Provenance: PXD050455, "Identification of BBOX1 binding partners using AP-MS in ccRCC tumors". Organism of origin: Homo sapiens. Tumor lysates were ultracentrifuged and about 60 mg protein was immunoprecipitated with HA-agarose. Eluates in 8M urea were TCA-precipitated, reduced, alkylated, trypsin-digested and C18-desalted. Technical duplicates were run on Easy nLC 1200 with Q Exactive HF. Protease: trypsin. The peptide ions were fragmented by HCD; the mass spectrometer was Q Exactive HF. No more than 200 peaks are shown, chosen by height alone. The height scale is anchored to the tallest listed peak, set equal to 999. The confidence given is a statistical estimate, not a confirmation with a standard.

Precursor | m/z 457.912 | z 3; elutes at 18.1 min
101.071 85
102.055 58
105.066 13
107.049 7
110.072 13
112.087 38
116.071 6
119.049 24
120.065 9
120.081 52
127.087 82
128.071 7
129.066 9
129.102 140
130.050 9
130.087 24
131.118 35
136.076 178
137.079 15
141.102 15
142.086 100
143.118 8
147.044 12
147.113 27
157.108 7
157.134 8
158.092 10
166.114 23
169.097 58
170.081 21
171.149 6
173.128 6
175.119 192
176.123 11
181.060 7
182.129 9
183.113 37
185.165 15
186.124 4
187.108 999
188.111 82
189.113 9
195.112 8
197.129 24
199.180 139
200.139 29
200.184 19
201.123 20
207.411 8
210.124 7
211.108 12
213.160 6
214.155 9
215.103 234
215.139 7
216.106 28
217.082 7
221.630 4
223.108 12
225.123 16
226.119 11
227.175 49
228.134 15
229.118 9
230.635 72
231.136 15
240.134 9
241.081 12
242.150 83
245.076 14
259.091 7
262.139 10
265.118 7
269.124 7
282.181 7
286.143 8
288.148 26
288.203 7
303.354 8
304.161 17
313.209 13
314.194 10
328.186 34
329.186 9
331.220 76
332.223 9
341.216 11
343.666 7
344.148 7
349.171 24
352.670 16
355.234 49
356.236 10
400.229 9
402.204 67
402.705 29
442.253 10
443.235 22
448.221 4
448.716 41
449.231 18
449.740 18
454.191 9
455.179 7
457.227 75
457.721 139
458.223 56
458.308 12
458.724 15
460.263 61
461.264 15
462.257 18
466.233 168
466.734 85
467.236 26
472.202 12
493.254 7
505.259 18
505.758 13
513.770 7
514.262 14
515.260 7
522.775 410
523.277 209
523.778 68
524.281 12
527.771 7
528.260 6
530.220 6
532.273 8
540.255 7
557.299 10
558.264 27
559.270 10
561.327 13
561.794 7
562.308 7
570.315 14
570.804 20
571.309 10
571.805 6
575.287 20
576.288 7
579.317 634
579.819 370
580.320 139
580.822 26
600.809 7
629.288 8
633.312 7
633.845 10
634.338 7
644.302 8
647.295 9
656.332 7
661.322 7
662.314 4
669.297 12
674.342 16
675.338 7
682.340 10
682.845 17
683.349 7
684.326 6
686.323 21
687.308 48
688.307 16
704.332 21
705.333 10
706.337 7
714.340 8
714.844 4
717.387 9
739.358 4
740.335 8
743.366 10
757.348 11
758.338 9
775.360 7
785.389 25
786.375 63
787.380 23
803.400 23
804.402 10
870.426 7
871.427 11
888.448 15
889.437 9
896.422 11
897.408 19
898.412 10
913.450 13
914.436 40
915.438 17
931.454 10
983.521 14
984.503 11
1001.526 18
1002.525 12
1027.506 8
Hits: no reliable match
Observed mass: 1370.714 Da